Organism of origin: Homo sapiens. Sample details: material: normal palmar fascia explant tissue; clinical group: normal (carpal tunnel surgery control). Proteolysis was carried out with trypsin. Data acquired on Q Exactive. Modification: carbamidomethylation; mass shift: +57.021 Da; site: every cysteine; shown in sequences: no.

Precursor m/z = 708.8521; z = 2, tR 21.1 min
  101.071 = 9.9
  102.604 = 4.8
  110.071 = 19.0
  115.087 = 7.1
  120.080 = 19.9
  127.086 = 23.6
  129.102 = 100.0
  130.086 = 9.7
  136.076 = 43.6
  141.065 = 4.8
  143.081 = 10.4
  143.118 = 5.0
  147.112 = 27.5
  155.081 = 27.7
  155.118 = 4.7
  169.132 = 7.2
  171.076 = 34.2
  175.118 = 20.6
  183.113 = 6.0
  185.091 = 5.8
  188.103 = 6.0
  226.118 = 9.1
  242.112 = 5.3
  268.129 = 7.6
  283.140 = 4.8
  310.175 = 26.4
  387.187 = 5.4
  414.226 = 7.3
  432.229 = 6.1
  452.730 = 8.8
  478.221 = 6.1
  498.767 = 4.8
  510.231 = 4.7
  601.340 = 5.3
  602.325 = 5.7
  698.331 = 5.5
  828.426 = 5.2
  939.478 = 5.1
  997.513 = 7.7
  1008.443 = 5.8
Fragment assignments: {"y1": 147.11, "y2": 310.18, "y6": 698.33, "y8": 939.48, "y1-H2O": 129.10, "y1-NH3": 130.09, "b2-NH3": 183.11, "immonium Q": 101.07, "immonium Y": 136.08}
Proposed peptide: KAYDLQSDSVYK
P(correct): 90%
Mods: none
Mass error: -2.5 ppm
Matched intensity: 44%
Cleavages seen: 4 of 11
Residues whose order the peaks leave open: K1-D4, L5-Q6, S7-V10